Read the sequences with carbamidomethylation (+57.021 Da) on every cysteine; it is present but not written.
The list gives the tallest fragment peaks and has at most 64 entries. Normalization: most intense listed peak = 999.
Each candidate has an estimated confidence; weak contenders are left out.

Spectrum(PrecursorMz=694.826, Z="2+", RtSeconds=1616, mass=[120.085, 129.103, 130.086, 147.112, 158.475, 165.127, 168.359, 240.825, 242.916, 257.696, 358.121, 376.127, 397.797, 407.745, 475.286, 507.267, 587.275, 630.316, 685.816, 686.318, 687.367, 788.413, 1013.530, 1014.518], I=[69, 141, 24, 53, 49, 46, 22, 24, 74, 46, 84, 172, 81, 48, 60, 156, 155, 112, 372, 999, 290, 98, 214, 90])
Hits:
1) QSCPQTPDKAEK - high, 99%
Formula: C56H93N17O22S | Calculated mass: 1387.6402 Da | Share of listed intensity explained: 81% | Bonds covered: 6 of 11 | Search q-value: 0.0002 | Precursor neutral mass: 1387.637 Da | Order taken from the database: Q1-S2, P4-Q5, P7-D8, K9-E11
Explained peaks: 686.318 prec-NH3^2+; 685.816 prec-H2O^2+; 687.367 y6; 1013.530 y9; 376.127 b3; 507.267 y9^2+; 587.275 y10^2+; 129.103 y1-H2O; 788.413 y7; 358.121 b3-H2O; 475.286 y4; 147.112 y1; 130.086 y1-NH3

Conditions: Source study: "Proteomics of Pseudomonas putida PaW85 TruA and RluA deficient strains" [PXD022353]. Sample organism: Pseudomonas putida KT2440. Recorded for this sample: strain: PaW85 (KT2440 isogenic); material: whole cells; genotype: wild type; medium: M9 glucose + casamino acids; time: mid-log phase. For digestion, trypsin was used. Note that the instrument was LTQ Orbitrap XL.